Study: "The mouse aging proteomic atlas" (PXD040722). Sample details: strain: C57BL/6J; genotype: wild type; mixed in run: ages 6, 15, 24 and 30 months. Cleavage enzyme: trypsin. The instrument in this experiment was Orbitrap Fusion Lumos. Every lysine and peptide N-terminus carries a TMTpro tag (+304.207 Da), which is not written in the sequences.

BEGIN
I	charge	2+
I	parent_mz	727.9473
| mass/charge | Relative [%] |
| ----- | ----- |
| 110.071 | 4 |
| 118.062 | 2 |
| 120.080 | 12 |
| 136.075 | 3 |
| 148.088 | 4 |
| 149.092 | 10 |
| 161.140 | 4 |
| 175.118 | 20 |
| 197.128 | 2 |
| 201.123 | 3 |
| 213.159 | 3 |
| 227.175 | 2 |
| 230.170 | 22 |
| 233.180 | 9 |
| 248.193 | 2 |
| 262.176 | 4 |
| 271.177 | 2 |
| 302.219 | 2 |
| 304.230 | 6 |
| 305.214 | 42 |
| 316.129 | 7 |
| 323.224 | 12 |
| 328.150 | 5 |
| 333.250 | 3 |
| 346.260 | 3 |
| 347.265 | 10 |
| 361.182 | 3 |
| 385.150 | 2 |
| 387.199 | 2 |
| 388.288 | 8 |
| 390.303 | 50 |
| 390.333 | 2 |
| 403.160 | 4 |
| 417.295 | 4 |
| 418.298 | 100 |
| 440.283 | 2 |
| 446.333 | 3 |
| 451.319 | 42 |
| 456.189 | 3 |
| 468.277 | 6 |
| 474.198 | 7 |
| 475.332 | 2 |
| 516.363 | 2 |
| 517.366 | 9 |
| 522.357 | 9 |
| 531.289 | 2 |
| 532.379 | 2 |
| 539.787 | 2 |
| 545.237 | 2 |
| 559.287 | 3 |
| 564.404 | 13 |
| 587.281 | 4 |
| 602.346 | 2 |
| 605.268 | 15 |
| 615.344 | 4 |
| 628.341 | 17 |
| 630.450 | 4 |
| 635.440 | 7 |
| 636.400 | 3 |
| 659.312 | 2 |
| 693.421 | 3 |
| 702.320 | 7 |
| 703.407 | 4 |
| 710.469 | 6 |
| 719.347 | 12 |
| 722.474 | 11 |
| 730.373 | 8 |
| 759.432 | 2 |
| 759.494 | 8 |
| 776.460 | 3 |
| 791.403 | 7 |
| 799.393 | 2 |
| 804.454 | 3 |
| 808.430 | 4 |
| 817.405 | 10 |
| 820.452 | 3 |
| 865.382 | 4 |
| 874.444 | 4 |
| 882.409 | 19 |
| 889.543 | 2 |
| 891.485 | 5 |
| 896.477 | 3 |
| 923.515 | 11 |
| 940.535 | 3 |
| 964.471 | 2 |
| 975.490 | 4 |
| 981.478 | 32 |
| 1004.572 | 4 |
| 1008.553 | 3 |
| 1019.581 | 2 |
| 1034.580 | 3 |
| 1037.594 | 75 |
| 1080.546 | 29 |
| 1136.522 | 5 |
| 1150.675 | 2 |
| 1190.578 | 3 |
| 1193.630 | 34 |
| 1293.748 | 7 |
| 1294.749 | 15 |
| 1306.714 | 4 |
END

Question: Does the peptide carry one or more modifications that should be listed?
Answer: The answer is yes: dioxidation on W3.

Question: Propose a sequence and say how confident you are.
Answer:
1) IPW[+31.9898]SALK, 90%

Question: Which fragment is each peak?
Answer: y_1 451.319; y_2 564.404; y_3 635.440; y_4 722.474; y_5 940.535; y_6 1037.594; b_1 418.298; b_4 820.452; b_5 891.485; b_6 1004.572; y_5-NH3 923.515; y_6-H2O 1019.581; a_1 390.303; PW[+31.9898]S-H2O internal 385.150; PW[+31.9898]S internal 403.160; PW[+31.9898]SA internal 474.198; PW[+31.9898]SAL internal 587.281; intact tag 305.214